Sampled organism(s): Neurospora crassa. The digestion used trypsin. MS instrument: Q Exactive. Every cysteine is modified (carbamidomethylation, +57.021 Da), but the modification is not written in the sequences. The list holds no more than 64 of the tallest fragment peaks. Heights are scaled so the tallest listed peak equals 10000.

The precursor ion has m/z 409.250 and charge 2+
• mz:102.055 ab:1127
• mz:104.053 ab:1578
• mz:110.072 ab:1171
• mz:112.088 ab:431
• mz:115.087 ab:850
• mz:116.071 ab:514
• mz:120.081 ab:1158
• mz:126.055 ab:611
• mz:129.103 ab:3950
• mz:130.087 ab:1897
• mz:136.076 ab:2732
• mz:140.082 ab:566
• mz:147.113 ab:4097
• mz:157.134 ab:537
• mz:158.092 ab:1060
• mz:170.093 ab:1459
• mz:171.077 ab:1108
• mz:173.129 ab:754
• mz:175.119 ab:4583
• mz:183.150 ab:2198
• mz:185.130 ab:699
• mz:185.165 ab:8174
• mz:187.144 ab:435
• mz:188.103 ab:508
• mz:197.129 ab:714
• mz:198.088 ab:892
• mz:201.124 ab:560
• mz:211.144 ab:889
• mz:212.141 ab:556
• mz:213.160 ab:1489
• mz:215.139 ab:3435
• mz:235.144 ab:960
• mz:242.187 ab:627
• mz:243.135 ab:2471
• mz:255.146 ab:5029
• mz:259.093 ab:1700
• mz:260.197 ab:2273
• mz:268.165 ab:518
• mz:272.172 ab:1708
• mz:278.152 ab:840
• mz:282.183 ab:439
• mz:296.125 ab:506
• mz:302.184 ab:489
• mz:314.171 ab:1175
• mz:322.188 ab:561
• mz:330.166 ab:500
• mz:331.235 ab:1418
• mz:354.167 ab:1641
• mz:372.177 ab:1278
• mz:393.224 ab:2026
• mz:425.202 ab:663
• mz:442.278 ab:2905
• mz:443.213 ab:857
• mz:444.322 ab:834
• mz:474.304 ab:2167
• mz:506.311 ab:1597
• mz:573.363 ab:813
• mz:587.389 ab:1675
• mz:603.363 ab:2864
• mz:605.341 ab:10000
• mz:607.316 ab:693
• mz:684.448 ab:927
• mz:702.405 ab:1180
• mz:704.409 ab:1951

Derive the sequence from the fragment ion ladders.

Neutral mass 816.485 Da (precursor m/z 409.250, 2+).

Beginning at water plus a proton (19.018), read the y ions from the C-terminus:
y1 175.119: +156.101 = R
y2 272.172: +97.053 = P
y4 442.278: +170.106 = a gap that could be A + V, or G + L/I
y5 605.341: +163.063 = Y
y6 704.409: +99.068 = V
End of the y ladder to MH+: 113.08 = L/I

These singly charged ions give only part of the sequence: LVY[170.106 Da]PR. Any L could be I.

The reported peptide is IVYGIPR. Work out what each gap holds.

170.106 = GI (calculated 170.106)
Whole peptide: calculated 816.486 Da, measured 816.485.

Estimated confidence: 0.98
Fragment annotation: 112.088 = immonium R-NH3 | 136.076 = immonium Y | 158.092 = y1-NH3 | 175.119 = y1 | 185.165 = a2 | 213.160 = b2 | 255.146 = y2-NH3 | 268.165 = GIP internal | 272.172 = y2 | 442.278 = y4 | 605.341 = y5 | 704.409 = y6